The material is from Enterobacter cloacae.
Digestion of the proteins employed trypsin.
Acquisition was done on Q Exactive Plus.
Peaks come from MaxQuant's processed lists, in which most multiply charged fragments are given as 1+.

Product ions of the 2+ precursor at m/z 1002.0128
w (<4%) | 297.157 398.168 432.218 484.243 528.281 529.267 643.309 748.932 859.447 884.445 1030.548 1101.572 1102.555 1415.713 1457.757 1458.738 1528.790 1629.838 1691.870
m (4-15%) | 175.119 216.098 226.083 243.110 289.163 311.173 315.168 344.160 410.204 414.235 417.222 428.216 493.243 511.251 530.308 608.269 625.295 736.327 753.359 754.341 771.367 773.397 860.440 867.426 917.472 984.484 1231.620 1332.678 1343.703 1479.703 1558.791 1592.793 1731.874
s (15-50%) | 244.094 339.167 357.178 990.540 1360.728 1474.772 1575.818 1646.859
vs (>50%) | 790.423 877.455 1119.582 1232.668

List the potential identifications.
1. ENIATNQIELSPYLQNR: confident

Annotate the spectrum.
m/z 175.119: y1
m/z 216.098: a2
m/z 226.083: b2-H2O
m/z 243.110: int. NQ
m/z 244.094: b2
m/z 289.163: y2
m/z 339.167: b3-H2O
m/z 344.160: int. TNQ
m/z 357.178: b3
m/z 410.204: b4-H2O
m/z 417.222: y3
m/z 428.216: b4
m/z 511.251: b5-H2O
m/z 529.267: b5
m/z 530.308: y4
m/z 625.295: b6-H2O
m/z 643.309: b6
m/z 753.359: b7-H2O
m/z 754.341: b7-NH3
m/z 771.367: b7
m/z 773.397: y6-NH3
m/z 790.423: y6
m/z 859.447: y7-H2O
m/z 867.426: b8-NH3
m/z 877.455: y7
m/z 884.445: b8
m/z 990.540: y8
m/z 1101.572: y9-H2O
m/z 1102.555: y9-NH3
m/z 1119.582: y9
m/z 1232.668: y10
m/z 1343.703: y11-NH3
m/z 1360.728: y11
m/z 1474.772: y12
m/z 1558.791: y13-NH3
m/z 1575.818: y13
m/z 1629.838: y14-NH3
m/z 1646.859: y14

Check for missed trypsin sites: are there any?
Zero missed sites.

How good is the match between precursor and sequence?
m/z (calc) = 1002.0133; error = -0.5 ppm.

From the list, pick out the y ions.
y1, y2, y3, y4, y6, y7, y8, y9, y10, y11, y12, y13 and y14.

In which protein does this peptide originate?
Methylglyoxal reductase DkgB (DA103_16625, A0A2T4XZR1), residues 146 to 162; the same sequence is also encoded elsewhere (other genes: 4).